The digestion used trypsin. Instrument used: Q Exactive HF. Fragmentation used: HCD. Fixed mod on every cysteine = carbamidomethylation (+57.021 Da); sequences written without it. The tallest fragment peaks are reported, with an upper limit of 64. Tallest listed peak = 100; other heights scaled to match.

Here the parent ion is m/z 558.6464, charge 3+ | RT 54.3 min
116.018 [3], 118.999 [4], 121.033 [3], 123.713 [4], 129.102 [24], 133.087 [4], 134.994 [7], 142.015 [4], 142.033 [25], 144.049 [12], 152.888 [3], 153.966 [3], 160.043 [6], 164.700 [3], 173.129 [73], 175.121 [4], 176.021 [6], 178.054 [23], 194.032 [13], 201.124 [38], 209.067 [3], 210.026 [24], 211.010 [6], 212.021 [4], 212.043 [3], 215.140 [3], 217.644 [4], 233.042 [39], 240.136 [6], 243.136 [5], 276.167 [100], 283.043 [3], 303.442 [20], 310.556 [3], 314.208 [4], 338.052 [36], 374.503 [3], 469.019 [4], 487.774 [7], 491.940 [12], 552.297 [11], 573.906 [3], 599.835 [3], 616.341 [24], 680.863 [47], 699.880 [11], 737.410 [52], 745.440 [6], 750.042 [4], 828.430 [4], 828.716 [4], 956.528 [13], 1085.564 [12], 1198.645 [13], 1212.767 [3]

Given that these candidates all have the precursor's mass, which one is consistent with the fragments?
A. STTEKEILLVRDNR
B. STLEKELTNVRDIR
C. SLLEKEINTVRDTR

C = SLLEKEINTVRDTR.

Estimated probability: 99%
Identified fragments: a2 = 173.13, y1 = 175.12, b2 = 201.12, internal-LE-28 = 215.14, internal-LE = 243.14, y2 = 276.17, b3 = 314.21, y8^2+ = 487.77, y12^3+ = 491.94, y9^2+ = 552.30, y10^2+ = 616.34, y11^2+ = 680.86, b12^2+ = 699.88, y12^2+ = 737.41, y8-18 = 956.53, y9-18 = 1085.56